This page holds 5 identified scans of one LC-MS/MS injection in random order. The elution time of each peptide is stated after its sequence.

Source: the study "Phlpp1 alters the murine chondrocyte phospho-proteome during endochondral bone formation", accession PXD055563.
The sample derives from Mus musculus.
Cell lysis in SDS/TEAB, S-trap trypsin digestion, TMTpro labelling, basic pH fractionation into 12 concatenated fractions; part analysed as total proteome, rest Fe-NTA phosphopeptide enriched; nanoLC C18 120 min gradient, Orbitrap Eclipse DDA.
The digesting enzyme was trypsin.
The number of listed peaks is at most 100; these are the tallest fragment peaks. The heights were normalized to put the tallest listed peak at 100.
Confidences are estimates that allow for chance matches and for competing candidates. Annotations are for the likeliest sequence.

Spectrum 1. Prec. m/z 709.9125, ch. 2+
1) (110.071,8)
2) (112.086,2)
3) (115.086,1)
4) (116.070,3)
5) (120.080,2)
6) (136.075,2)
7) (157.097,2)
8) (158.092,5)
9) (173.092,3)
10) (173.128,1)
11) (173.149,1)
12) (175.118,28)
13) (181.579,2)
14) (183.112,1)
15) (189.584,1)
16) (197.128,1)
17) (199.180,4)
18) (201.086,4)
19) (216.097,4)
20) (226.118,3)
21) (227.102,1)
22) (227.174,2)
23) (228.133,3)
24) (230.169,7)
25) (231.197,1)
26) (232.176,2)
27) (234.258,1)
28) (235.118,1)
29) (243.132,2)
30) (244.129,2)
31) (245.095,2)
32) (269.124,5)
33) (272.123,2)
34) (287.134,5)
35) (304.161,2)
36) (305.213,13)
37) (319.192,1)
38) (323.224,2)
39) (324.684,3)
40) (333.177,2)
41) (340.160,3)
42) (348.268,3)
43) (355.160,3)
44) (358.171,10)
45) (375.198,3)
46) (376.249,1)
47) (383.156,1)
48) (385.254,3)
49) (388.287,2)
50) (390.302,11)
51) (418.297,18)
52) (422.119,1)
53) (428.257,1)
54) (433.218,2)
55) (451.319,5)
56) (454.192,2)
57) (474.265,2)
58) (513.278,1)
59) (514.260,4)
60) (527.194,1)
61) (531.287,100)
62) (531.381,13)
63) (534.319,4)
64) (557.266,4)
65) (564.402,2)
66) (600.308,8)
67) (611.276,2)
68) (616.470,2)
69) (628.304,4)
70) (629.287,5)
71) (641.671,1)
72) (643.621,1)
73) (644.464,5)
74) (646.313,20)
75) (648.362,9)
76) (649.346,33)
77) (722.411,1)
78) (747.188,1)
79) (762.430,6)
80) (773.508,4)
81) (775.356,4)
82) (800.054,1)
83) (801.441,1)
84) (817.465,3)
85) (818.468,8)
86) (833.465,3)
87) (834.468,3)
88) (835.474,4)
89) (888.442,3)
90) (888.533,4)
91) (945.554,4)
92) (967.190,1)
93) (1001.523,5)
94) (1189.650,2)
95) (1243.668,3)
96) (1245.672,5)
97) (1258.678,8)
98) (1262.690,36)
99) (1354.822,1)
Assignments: 175.118: y1; 304.161: y2; 375.198: y3; 474.265: y4; 531.287: y5; 646.313: y6; 775.356: y7; 888.442: y8; 1001.523: y9; 418.297: b1; 531.381: b2; 644.464: b3; 773.508: b4; 888.533: b5; 945.554: b6; 158.092: y1-NH3; 287.134: y2-NH3; 358.171: y3-NH3; 513.278: y5-H2O; 514.260: y5-NH3; 628.304: y6-H2O; 629.287: y6-NH3; 390.302: a1; 616.470: a3; 157.097: GV internal; 173.092: AE-CO internal; 199.180: LI-CO internal; 201.086: AE internal; 227.174: LI internal; 228.133: GVA internal; 243.132: IE internal; 272.123: N(+0.98)GV internal; 112.086: R-NH3 immonium; 305.213: intact tag
Assignment: (+304.21)-ILIEN(+0.98)GVAER, probability 99%
Elution time: 77.7 minutes

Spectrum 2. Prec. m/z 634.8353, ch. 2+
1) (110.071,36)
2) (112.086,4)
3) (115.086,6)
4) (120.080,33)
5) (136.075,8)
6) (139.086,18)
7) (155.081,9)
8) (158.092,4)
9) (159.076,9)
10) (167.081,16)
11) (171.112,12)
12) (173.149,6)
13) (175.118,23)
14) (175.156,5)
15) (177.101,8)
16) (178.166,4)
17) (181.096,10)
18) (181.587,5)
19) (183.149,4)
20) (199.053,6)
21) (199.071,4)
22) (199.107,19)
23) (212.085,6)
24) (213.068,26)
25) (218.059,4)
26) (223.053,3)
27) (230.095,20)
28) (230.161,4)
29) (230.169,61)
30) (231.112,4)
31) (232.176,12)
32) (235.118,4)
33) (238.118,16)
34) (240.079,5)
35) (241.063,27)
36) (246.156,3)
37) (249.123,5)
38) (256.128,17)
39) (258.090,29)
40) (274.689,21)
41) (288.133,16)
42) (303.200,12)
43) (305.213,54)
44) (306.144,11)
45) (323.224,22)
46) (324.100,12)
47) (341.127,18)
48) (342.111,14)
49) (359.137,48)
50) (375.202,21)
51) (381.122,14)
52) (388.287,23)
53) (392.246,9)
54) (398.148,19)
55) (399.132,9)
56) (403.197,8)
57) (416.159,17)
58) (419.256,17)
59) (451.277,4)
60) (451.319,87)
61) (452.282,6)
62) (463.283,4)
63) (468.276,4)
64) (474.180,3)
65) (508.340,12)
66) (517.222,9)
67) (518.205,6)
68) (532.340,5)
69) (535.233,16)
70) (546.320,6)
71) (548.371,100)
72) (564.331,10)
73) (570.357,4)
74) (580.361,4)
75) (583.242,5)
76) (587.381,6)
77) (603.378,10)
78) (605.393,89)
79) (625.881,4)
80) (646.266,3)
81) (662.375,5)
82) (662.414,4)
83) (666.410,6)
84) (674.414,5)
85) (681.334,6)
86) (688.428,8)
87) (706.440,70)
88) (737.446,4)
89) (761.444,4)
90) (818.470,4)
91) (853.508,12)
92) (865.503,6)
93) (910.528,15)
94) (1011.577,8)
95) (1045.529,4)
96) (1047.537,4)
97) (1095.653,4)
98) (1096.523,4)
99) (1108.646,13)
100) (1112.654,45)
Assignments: 451.319: y1; 548.371: y2; 605.393: y3; 706.440: y4; 853.508: y5; 910.528: y6; 1011.577: y7; 258.090: b2; 359.137: b3; 416.159: b4; 587.381: y3-H2O; 688.428: y4-H2O; 240.079: b2-H2O; 341.127: b3-H2O; 398.148: b4-H2O; 646.266: b6-H2O; 230.095: a2; 238.118: PTG-H2O internal; 256.128: PTG internal; 288.133: TGF-H2O internal; 306.144: TGF internal; 403.197: PTGF internal; 120.080: F immonium; 305.213: intact tag
Assignment: C(+57.02)PTGFTGPK(+304.21), probability 99%
Elution time: 48.0 minutes

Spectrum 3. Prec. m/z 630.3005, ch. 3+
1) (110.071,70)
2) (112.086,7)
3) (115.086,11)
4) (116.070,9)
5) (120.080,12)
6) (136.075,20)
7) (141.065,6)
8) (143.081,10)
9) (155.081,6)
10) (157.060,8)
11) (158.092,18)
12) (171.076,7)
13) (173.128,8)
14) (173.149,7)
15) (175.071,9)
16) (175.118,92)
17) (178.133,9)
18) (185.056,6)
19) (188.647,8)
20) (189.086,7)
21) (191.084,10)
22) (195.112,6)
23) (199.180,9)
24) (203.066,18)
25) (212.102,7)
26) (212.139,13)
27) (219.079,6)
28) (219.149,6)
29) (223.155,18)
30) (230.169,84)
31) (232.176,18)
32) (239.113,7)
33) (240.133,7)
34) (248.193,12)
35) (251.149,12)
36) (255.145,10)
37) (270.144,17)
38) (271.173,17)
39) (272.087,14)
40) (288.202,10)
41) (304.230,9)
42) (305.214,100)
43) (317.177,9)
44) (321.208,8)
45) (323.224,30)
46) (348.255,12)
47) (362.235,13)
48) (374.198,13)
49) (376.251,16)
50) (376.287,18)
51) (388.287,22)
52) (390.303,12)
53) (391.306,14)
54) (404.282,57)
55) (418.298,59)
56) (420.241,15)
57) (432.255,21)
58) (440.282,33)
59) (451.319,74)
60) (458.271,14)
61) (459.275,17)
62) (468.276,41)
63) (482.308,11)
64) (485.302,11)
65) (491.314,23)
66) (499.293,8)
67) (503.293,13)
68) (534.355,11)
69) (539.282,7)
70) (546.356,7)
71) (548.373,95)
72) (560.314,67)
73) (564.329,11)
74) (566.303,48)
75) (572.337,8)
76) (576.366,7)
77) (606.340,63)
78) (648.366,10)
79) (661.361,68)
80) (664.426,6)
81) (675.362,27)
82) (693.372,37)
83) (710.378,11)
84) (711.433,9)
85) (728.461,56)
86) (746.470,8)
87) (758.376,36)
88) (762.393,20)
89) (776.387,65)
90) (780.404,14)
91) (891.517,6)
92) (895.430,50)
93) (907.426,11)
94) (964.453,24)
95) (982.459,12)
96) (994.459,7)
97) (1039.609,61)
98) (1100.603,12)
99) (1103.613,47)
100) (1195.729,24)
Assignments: 175.118: y1; 288.202: y2; 432.255: y4; 503.293: y5; 560.314: y6; 661.361: y7; 776.387: y8; 907.426: y9; 994.459: y10; 404.282: b1; 491.314: b2; 606.340: b3; 693.372: b4; 780.404: b5; 895.430: b6; 982.459: b7; 158.092: y1-NH3; 271.173: y2-NH3; 758.376: y8-H2O; 675.362: b4-H2O; 762.393: b5-H2O; 964.453: b7-H2O; 376.287: a1; 112.086: R-NH3 immonium; 305.214: intact tag
Assignment: (+304.21)-VSDSSDSMDTGAGSIR, probability 99%
Elution time: 51.8 minutes

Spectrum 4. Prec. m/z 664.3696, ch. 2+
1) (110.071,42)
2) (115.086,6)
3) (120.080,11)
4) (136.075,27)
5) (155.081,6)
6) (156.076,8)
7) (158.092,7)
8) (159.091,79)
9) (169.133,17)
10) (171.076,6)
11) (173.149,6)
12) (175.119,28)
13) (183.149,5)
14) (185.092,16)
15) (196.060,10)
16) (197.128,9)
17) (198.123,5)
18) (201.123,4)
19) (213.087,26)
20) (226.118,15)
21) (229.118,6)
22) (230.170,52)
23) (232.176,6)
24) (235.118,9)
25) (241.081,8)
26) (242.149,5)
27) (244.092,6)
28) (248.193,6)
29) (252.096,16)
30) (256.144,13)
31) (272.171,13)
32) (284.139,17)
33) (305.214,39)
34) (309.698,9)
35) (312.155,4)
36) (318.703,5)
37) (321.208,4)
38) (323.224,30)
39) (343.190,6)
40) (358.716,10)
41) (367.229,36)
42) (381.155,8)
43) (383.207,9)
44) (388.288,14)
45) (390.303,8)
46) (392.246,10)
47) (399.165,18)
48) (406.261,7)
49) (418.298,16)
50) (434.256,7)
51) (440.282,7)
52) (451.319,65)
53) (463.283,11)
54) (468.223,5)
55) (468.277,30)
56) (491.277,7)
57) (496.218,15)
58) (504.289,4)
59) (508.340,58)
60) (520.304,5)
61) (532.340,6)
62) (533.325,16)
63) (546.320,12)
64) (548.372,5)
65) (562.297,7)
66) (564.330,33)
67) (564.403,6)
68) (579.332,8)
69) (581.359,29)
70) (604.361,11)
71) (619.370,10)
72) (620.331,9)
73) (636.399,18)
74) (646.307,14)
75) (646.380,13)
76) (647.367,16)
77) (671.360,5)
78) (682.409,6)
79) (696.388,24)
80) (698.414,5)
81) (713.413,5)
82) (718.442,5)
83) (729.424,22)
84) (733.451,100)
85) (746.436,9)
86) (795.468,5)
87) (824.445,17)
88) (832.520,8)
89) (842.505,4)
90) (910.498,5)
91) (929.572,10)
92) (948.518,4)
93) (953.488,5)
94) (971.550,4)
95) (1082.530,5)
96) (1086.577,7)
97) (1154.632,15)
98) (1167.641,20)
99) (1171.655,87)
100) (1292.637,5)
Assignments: 451.319: y1; 508.340: y2; 636.399: y3; 733.451: y4; 367.229: y4++; 832.520: y5; 929.572: y6; 213.087: b2; 399.165: b3; 496.218: b4; 619.370: y3-NH3; 358.716: y4-NH3++; 381.155: b3-H2O; 185.092: a2; 468.223: a4; 383.207: WPV internal; 159.091: W immonium; 305.214: intact tag
Assignment: DPWPVPQGK(+304.21), probability 99%
Elution time: 72.2 minutes

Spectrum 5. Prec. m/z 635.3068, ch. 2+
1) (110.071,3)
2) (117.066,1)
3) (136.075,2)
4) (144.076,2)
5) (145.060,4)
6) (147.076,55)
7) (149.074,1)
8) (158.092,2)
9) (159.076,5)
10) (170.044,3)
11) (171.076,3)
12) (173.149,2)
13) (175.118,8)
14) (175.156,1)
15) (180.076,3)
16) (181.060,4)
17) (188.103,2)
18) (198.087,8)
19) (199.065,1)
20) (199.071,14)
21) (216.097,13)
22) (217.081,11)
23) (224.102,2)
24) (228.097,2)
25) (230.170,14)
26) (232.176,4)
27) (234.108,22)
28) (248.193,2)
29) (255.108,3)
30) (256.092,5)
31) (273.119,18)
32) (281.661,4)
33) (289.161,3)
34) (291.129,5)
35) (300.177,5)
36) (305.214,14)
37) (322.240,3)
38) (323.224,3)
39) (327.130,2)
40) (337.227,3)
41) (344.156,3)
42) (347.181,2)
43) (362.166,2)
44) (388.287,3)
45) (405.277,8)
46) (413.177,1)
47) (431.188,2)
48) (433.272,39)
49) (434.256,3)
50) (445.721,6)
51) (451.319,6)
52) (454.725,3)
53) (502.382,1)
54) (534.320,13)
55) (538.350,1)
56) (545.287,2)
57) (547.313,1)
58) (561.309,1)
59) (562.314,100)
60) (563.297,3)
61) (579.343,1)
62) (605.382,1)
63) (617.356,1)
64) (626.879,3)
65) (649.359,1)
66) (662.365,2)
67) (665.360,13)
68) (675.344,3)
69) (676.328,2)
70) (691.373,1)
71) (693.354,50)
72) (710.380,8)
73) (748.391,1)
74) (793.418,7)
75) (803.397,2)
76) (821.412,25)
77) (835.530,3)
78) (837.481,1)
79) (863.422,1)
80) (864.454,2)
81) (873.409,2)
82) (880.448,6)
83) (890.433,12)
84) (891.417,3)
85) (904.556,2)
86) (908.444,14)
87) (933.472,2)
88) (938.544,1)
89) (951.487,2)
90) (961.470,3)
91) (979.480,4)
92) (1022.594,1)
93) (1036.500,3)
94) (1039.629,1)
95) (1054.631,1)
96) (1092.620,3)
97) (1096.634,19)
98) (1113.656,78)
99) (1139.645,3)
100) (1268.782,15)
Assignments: 147.076: y1; 234.108: y2; 291.129: y3; 362.166: y4; 433.272: b1; 562.314: b2; 693.354: b3; 821.412: b4; 908.444: b5; 979.480: b6; 1036.500: b7; 216.097: y2-H2O; 217.081: y2-NH3; 273.119: y3-H2O; 344.156: y4-H2O; 431.188: y5-H2O; 545.287: b2-NH3; 675.344: b3-H2O; 676.328: b3-NH3; 803.397: b4-H2O; 890.433: b5-H2O; 891.417: b5-NH3; 961.470: b6-H2O; 405.277: a1; 534.320: a2; 665.360: a3; 793.418: a4; 880.448: a5; 951.487: a6; 117.066: GS-CO internal; 145.060: GS internal; 159.076: SA internal; 305.214: intact tag
Assignment: (+304.21)-QEMQSAGSQ, probability 99%
Elution time: 30.9 minutes